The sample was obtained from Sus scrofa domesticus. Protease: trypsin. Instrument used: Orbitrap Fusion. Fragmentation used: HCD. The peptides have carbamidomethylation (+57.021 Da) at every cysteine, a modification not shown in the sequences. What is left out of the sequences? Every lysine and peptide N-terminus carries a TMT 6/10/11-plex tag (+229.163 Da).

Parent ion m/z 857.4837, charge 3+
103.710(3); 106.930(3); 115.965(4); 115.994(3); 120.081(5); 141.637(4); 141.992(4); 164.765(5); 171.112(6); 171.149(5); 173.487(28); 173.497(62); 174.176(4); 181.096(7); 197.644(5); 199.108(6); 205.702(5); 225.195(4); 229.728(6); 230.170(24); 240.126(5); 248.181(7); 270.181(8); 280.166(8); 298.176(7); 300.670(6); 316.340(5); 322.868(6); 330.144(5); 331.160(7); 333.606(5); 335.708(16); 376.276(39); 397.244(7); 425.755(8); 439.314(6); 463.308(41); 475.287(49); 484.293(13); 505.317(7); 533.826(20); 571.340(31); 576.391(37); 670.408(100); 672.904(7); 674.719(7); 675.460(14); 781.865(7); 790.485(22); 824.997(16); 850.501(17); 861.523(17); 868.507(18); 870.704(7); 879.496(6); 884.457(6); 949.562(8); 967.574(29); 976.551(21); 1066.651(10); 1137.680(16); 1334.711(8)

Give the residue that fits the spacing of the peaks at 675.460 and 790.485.
Gap: 115.025 | Match: aspartate (D) | Residue mass: 115.027

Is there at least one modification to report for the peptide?
None.

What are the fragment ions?
376.276	y1 +K
463.308	y2 +S
576.391	y3 +L
675.460	y4 +V
790.485	y5 +D
861.523	y6 +A
976.551	y7 +D
1334.711	y11
571.340	b3 +QNV
670.408	b4 +V
868.507	b6 +PT
967.574	b7 +V
1066.651	b8 +V
1137.680	b9 +A
850.501	b6-H2O
949.562	b7-H2O
171.112	int(VA)
181.096	int(PT-H2O)
199.108	int(PT)
270.181	int(VVA)
280.166	int(VPT-H2O)
298.176	int(VPT)
397.244	int(VVPT)
230.170	tag ion

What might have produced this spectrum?
QNVVPTVVAVGSDVDADVLSK
Confidence in the match: high
Other candidates: none

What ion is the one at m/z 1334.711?
m/z 1334.711 is assigned as y11, that is, the last 11 residues (GSDVDADVLSK), charge 1+.

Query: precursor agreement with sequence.
theoretical_mz=857.4862; error=-3.0 ppm.

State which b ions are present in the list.
b3, b4, b6, b7, b8 and b9.

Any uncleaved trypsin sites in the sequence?
There are none.